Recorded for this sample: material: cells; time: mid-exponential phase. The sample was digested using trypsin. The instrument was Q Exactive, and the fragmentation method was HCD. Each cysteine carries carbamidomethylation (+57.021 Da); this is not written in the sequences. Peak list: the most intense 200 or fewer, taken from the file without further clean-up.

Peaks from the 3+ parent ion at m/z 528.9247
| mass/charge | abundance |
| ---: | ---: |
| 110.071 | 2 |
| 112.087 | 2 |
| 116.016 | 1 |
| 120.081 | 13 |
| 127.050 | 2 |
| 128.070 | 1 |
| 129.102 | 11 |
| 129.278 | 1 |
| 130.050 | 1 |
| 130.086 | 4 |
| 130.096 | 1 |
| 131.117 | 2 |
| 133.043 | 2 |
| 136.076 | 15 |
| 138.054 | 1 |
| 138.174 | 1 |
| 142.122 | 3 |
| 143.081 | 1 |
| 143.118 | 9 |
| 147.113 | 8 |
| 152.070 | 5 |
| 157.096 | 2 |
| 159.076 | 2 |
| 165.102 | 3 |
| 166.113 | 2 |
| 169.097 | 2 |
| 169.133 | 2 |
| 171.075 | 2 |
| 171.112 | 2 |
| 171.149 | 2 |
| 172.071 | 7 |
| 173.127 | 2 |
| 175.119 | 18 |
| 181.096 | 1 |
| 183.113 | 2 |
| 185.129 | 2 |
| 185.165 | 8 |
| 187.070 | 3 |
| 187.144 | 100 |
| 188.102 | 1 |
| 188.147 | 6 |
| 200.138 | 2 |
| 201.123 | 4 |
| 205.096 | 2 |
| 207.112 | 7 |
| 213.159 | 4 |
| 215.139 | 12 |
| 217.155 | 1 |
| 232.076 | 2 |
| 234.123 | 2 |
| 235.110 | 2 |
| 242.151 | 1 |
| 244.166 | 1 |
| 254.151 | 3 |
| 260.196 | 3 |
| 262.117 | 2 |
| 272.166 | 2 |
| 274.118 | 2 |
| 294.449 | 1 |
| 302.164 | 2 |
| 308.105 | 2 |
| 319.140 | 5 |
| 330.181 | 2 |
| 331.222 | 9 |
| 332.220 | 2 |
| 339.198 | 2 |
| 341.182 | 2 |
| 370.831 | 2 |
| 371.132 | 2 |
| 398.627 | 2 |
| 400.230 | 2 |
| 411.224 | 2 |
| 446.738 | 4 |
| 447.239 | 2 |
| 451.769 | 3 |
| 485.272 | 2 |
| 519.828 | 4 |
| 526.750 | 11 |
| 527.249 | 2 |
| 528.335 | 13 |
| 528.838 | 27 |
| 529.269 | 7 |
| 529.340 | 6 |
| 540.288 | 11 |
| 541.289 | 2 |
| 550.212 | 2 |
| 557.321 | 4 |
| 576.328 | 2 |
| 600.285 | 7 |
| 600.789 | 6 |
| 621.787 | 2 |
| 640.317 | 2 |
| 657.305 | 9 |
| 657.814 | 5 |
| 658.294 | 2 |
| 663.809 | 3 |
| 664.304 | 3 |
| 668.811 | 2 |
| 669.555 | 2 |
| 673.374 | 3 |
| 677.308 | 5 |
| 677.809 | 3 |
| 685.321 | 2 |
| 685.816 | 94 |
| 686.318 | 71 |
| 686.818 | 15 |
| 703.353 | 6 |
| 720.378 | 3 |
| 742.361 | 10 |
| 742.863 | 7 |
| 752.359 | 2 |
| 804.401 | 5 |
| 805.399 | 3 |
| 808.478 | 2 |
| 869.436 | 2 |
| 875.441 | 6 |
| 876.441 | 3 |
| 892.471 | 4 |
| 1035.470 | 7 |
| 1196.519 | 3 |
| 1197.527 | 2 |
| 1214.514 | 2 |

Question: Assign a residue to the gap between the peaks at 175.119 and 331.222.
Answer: gap=156.103; residue=arginine (R); residue mass=156.101

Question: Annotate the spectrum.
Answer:
175.119: y1
331.222: y2
166.113: y2++
557.321: y4
720.378: y5
892.471: y7
446.738: y7++
526.750: y8++
600.285: y9++
657.305: y10++
685.816: y11++
742.361: y12++
215.139: b2
540.288: y4-NH3
703.353: y5-NH3
804.401: y6-NH3
875.441: y7-NH3
1035.470: y8-NH3
677.308: y11-NH3++
254.151: b3-H2O
187.144: a2
244.166: a3
143.118: int. LG-CO
171.112: int. LG
172.071: int. GN
232.076: int. CA
234.123: int. NF-CO
262.117: int. NF
308.105: int. FC
319.140: int. GNF
112.087: Imm-R-NH3
120.081: Imm-F
133.043: Imm-C(cam)
136.076: Imm-Y
188.147: a2 isotope
447.239: y7++ isotope
527.249: y8++ isotope
541.289: y4-NH3 isotope
600.789: y9++ isotope
677.809: y11-NH3++ isotope
686.318: y11++ isotope
686.818: y11++ 2nd isotope
742.863: y12++ isotope
805.399: y6-NH3 isotope
876.441: y7-NH3 isotope

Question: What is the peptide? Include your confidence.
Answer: TLGNFCATYPERR 0.99